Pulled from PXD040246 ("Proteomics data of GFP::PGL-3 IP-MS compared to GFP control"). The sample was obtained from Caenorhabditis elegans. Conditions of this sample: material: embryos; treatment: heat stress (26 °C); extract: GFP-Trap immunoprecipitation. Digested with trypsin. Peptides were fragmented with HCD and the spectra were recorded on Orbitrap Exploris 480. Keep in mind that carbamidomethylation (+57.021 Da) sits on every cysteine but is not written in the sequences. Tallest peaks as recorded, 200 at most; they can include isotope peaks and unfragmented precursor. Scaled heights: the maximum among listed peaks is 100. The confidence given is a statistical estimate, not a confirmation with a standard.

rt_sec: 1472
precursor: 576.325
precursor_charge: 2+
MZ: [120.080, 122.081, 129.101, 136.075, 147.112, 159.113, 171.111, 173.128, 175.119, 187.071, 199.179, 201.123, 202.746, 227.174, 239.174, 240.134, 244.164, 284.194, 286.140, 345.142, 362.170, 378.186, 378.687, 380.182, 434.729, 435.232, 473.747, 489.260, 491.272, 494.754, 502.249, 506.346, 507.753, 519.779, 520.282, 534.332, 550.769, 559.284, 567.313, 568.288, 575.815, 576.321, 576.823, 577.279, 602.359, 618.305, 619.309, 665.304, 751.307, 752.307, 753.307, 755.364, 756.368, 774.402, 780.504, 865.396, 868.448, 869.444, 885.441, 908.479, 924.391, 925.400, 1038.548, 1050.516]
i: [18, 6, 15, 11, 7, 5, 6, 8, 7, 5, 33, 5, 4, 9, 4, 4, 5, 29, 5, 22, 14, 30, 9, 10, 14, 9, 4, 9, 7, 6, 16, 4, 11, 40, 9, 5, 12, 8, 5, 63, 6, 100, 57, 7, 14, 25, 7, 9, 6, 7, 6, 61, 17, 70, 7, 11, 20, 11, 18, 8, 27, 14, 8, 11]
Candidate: LGLLHESTGPK (prob. 0.99)
Mods: none; Formula: C51H86N14O16; Intensity explained: 50%; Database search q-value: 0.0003; Organism: Caenorhabditis elegans; Measured neutral mass: 1150.635 Da
What each peak is:
147.11	y1 +K
244.16	y2 +P
489.26	y5 +STG
618.31	y6 +E
755.36	y7 +H
378.19	y7^2+
868.45	y8 +L
434.73	y8^2+
491.27	y9^2+ +L
1038.55	y10 +G
519.78	y10^2+
171.11	b2 +LG
284.19	b3 +L
534.33	b5 +LH
908.48	b9
129.10	y1-H2O
567.31	precursor-H2O^2+
576.32	precursor^2+
378.69	y7^2+ isotope
435.23	y8^2+ isotope
520.28	y10^2+ isotope
576.82	precursor^2+ isotope
619.31	y6 isotope
756.37	y7 isotope
869.44	y8 isotope